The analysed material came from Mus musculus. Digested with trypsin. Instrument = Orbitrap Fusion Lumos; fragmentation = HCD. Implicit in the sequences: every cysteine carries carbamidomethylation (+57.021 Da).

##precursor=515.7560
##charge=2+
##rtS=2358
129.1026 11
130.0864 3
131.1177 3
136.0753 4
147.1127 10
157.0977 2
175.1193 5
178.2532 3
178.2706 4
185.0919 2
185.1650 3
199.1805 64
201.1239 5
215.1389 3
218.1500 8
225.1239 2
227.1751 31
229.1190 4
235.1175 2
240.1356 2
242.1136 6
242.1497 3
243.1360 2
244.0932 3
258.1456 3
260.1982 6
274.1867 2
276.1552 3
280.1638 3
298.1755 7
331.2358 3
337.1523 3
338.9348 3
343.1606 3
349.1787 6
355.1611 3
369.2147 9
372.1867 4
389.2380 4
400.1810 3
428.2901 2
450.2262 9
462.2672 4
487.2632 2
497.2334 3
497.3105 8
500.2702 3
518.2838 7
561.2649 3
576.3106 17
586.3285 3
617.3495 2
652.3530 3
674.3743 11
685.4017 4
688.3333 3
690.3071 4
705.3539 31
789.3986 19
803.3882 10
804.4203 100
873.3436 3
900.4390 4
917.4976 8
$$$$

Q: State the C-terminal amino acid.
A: Lysine [K].

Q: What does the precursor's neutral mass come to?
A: 1029.497 Da = 2 × (m/z − 1.00728).

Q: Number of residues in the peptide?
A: Length: 9 residues.

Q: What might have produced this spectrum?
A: (ac)-AQDGVELEK 0.99

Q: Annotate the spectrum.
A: 129.1026 [y1-H2O] | 130.0864 [y1-NH3] | 147.1127 [y1] | 242.1136 [b2] | 258.1456 [y2-H2O] | 276.1552 [y2] | 389.2380 [y3] | 450.2262 [y8-H2O 2+] | 500.2702 [y4-H2O] | 518.2838 [y4] | 617.3495 [y5] | 674.3743 [y6] | 789.3986 [y7] | 900.4390 [y8-NH3]
Probably co-isolated: LIVENLSSR [z=2] - 175.1193 [y1] | 227.1751 [b2] | 462.2672 [y4] | 576.3106 [y5] | 705.3539 [y6] | 804.4203 [y7]